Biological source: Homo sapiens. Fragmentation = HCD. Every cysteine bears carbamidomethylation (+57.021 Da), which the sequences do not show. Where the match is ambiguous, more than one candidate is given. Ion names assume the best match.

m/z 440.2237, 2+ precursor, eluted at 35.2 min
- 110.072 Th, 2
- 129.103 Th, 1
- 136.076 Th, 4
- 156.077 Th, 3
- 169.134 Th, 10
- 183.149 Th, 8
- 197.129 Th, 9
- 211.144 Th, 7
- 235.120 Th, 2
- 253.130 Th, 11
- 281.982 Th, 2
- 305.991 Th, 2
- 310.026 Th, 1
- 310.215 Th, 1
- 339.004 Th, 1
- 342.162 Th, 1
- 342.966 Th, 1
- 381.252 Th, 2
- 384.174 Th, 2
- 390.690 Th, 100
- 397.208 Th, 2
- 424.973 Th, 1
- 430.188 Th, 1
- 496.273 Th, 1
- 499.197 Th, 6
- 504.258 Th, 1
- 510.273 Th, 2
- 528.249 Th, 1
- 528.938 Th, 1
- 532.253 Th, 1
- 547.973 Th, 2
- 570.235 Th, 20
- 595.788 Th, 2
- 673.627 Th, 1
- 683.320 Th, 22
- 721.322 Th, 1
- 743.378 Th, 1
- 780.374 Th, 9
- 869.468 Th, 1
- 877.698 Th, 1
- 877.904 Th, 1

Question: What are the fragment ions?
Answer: 110.072 = immonium H, 156.077 = y1+, 169.134 = a2+, 183.149 = int. PL-CO, 197.129 = b2+, 211.144 = int. PL, 235.120 = y2-H2O+, 253.130 = y2+, 310.215 = b3+, 342.162 = y6++, 381.252 = b4+, 384.174 = y3+, 390.690 = y7++, 397.208 = int. PLAD, 496.273 = b5+, 499.197 = y4+, 528.249 = int. PLADM, 570.235 = y5+, 683.320 = y6+, 780.374 = y7+

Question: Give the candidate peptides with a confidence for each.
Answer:
#1 VPLADMPH	99%

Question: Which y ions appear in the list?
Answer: y1, y2, y3, y4, y5, y6 and y7.

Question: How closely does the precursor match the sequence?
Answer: Against the calculated m/z of 440.2233, the error is +0.9 ppm.

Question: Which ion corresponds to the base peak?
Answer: The ion at m/z 390.690 is y7++, corresponding to the last 7 residues (PLADMPH), charge 2+.

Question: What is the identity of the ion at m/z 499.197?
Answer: m/z 499.197 represents y4+, namely the last 4 residues (DMPH), charge 1+.